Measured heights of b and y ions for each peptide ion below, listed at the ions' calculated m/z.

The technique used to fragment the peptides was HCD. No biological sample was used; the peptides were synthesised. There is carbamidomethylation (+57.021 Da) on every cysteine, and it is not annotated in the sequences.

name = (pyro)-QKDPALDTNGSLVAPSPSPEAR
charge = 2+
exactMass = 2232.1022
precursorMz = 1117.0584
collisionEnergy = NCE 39
              ProductMz    Relative intensity %              Annotation
                 175.12                      51                      y1
                 240.13                      22                      b2
                 246.16                      50                      y2
                 355.16                      38                      b3
                 452.21                       8                      b4
                 472.25                      34                      y4
                 523.25                      27                      b5
                 612.30                       6                  b12 2+
                 636.34                      28                      b6
                 656.34                      42                      y6
                 743.37                      14                      y7
                 751.36                       8                      b7
                 840.42                     100                      y8
                 911.46                      80                      y9
                1010.53                      44                     y10
                1123.61                      21                     y11
                1210.64                       8                     y12
                1267.66                      29                     y13
                1381.71                      15                     y14
                1482.75                      25                     y15
                1597.78                      35                     y16
                1710.87                      12                     y17

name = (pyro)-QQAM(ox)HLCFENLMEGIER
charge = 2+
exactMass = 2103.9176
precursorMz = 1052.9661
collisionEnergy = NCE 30
              ProductMz    Relative intensity %              Annotation
                 175.12                      27                      y1
                 240.10                       7                      b2
                 304.16                      13                      y2
                 311.14                      24                      b3
                 417.25                       4                      y3
                 458.17                      12                      b4
                 474.27                      42                      y4
                 595.23                      52                      b5
                 603.31                      20                      y5
                 686.29                       3                  b11 2+
                 708.31                      39                      b6
                 734.35                      27                      y6
                 824.38                      56                  y13 2+
                 847.43                      15                      y7
                 868.34                      17                      b7
                 897.90                       9                  y14 2+
                 933.42                       7                  y15 2+
                 961.48                      31                      y8
                1015.41                       9                      b8
                1090.52                      29                      y9
                1144.46                      10                      b9
                1237.59                      41                     y10
                1258.50                       8                     b10
                1371.58                       7                     b11
                1397.62                     100                     y11
                1502.62                       4                     b12
                1510.70                      48                     y12
                1631.67                       5                     b13
                1647.76                      13                     y13
                1688.69                       3                     b14

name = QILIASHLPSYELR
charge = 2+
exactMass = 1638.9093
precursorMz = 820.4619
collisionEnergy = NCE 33
              ProductMz    Relative intensity %              Annotation
                 175.12                      19                      y1
                 242.15                      55                      b2
                 288.20                      21                      y2
                 355.23                      43                      b3
                 417.25                       2                      y3
                 468.32                       5                      b4
                 487.30                       5                   b9 2+
                 507.77                       5                   y8 2+
                 539.36                       2                      b5
                 551.29                       5                   y9 2+
                 586.81                       7                  y10 2+
                 643.35                      10                  y11 2+
                 699.89                      19                  y12 2+
                 763.45                      12                      b7
                 764.39                     100                      y6
                 876.53                       7                      b8
                 877.48                      36                      y7
                1014.54                      33                      y8
                1101.57                      43                      y9
                1172.61                      71                     y10
                1285.69                      26                     y11
                1398.77                      24                     y12

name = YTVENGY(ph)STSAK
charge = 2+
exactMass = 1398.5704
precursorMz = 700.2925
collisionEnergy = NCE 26
              ProductMz    Relative intensity %              Annotation
                 147.11                       8                      y1
                 218.15                       6                      y2
                 265.12                      54                      b2
                 305.18                       7                      y3
                 364.19                       6                      b3
                 406.23                       2                      y4
                 454.18                       7                   y8 2+
                 493.23                      16                      b4
                 518.70                       7                   y9 2+
                 568.24                      42                  y10 2+
                 607.27                       9                      b5
                 618.76                      16                  y11 2+
                 736.29                      15                      y6
                 793.31                      63                      y7
                 907.36                     100                      y8
                1036.40                      82                      y9
                1135.47                      69                     y10
                1236.51                      10                     y11

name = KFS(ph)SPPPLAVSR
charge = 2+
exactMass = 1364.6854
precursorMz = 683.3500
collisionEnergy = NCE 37
              ProductMz    Relative intensity %              Annotation
                 175.12                      17                      y1
                 262.15                       6                      y2
                 276.17                      29                      b2
                 361.22                       4                      y3
                 362.66                       2                   b6 2+
                 370.23                      10                   y7 2+
                 418.75                      13                   y8 2+
                 642.39                      20                      y6
                 739.45                      50                      y7
                 836.50                     100                      y8
                 923.53                      49                      y9
                1090.53                       2                     y10

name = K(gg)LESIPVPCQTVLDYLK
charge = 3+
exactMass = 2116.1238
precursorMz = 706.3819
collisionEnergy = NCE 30
              ProductMz    Relative intensity %              Annotation
                 147.11                       5                      y1
                 260.20                       3                      y2
                 356.23                       2                      b2
                 391.72                       6                   b6 2+
                 423.26                       6                      y3
                 485.27                       4                      b3
                 538.29                       5                      y4
                 570.29                       4                   y9 2+
                 572.30                       4                      b4
                 618.82                     100                  y10 2+
                 651.37                       8                      y5
                 685.39                      62                      b5
                 716.88                       2                  y12 2+
                 750.44                       6                      y6
                 782.44                       3                      b6
                 851.49                      11                      y7
                 881.51                      26                      b7
                 979.55                      10                      y8
                1139.58                       8                      y9
                1236.63                      34                     y10

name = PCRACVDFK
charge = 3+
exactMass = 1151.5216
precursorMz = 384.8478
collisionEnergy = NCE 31
              ProductMz    Relative intensity %              Annotation
                 147.11                      67                      y1
                 207.60                       8                   b3 2+
                 243.12                       2                   b4 2+
                 258.09                       6                      b2
                 294.18                     100                      y2
                 323.13                      58                   b5 2+
                 372.67                       9                   b6 2+
                 409.21                       8                      y3
                 414.19                       9                      b3
                 430.18                      74                   b7 2+
                 448.23                       2                   y7 2+
                 485.23                       9                      b4
                 508.28                       2                      y4
                 528.24                      30                   y8 2+
                 645.26                      30                      b5
                 739.34                       2                      y6
                 744.33                       7                      b6
                 859.35                      39                      b7